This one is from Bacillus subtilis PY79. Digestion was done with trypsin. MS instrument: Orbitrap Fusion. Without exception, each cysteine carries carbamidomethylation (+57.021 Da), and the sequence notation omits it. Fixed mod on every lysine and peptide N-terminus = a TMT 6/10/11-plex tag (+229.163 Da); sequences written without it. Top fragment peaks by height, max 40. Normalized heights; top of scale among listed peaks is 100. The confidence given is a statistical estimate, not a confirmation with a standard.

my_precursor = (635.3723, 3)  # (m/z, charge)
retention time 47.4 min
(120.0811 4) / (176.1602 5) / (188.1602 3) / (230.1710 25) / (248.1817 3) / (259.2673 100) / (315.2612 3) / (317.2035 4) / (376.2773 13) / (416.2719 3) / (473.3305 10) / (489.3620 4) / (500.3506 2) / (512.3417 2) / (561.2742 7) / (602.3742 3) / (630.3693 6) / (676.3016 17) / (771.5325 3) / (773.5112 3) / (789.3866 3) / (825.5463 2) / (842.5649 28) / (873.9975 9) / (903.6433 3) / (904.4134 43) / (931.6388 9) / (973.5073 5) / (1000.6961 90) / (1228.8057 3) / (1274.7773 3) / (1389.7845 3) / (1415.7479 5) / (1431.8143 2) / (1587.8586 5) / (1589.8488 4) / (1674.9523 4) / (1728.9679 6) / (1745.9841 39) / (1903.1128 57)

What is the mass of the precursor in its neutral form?
Neutral mass = 3 × (m/z − 1.00728) = 1903.095 Da.

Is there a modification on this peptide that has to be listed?
No, there is none to report.

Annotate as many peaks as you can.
{"y1": 376.28, "y2": 489.36, "y4": 903.64, "y5": 1000.70, "y7": 1228.81, "b1": 317.20, "b3": 561.27, "b4": 676.30, "b5": 789.39, "b6": 904.41, "b9": 1415.75, "internal-PGK": 512.34, "intact tag": 230.17}

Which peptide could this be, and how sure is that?
#1 SEDDLDPGKIK (secure)

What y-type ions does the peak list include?
y1, y2, y4, y5 and y7.

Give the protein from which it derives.
Thiol-disulfide oxidoreductase YkuV (ykuV, O31699), residues 72 to 82.

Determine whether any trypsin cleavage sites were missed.
Cleavage did not occur after K9; the total is 1.